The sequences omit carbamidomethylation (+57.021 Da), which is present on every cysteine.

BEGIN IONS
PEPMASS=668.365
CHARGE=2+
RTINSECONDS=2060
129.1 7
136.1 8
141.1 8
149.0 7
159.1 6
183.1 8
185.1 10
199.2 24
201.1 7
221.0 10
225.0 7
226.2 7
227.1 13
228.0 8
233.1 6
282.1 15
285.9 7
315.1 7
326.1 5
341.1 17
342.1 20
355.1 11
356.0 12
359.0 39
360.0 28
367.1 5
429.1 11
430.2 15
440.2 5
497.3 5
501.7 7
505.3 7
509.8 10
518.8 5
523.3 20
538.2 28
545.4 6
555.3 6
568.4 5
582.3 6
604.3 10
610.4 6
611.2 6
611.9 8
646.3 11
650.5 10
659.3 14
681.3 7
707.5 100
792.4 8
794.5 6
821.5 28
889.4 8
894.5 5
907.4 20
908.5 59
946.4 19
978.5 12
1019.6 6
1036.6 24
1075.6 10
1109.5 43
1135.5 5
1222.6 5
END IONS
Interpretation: LSVQSNPSPQLR(+10.01)
Probability correct: 0.99
Chemical formula: C50[13C]6H96N14[15N]4O19; Monoisotopic mass: 1334.7182 Da; Backbone bonds with an ion: 9 of 11; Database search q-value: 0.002; Measured neutral mass: 1334.715 Da; Order not fixed by the main ion series: P9-L11
Annotation: 183.1 is b2-H2O, 185.1 is y1, 201.1 is b2, 282.1 is b3-H2O, 497.3 is b5-H2O, 505.3 is y4-H2O, 509.8 is y9-H2O^2+, 518.8 is y9^2+, 523.3 is y4, 568.4 is y10^2+, 610.4 is y5, 611.9 is y11^2+, 659.3 is parent-H2O^2+, 707.5 is y6, 821.5 is y7, 908.5 is y8, 1019.6 is y9-NH3, 1036.6 is y9, 1135.5 is y10, 1222.6 is y11

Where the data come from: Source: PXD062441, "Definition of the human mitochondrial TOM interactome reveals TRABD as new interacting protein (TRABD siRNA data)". The sample was obtained from Homo sapiens. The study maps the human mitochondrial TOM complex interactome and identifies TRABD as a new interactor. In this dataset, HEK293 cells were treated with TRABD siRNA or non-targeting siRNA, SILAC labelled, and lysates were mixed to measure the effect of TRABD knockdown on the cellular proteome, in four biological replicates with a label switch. Sample details: strain: HEK293 Flp-In T-REx; material: whole cell lysate; medium: SILAC DMEM high glucose with 10% dialyzed FBS; time: 72 h after siRNA transfection; silac mix: TRABD siRNA versus non-targeting siRNA. The digestion used trypsin. Instrument used: Orbitrap Ascend. Fragmentation used: HCD. Expect fragment mass errors of up to 0.5 m/z.